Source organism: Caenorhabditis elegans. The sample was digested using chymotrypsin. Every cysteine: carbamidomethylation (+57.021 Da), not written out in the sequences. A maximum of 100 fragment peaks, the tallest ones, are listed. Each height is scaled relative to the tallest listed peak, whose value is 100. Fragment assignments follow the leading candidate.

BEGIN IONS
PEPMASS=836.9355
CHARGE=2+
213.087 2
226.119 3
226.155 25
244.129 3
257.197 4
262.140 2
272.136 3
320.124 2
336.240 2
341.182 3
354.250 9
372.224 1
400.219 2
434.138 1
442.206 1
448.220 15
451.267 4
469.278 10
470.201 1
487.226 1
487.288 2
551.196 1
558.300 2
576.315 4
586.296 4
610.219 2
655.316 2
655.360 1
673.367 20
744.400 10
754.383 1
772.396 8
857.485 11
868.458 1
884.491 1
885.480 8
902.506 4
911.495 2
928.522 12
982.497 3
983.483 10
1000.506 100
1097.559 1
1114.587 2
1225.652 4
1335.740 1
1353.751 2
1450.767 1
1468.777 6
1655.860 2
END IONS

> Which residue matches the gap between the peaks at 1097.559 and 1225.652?
The match is lysine (K): gap 128.093, residue mass 128.095.

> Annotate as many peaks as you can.
int DP 213.087
int PK 226.155
int KD 244.129
int KK 257.197
b2 272.136
y2 320.124
int DPK 341.182
int PKK 354.250
int KKD 372.224
y3 448.220
int DPKK 469.278
b5-17 470.201
b5 487.226
y4-18 558.300
y4 576.315
b6 586.296
b7-18 655.316
y5-18 655.360
y5 673.367
a8 744.400
b8-18 754.383
b8 772.396
a9 857.485
b9-17 868.458
b9 885.480
b10-18 982.497
b10-17 983.483
b10 1000.506
b11 1097.559
b12 1225.652
b13-18 1335.740
b13 1353.751
b14-18 1450.767
b14 1468.777

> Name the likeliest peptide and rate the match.
RDGSAVSVIDPKKDW
Conf.: 99%

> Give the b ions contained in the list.
b2, b5, b6, b8, b9, b10, b11, b12, b13 and b14.

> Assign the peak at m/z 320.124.
The m/z 320.124 peak is y2, meaning the last 2 residues (DW), charge 1+.

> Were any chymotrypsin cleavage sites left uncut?
No site was missed.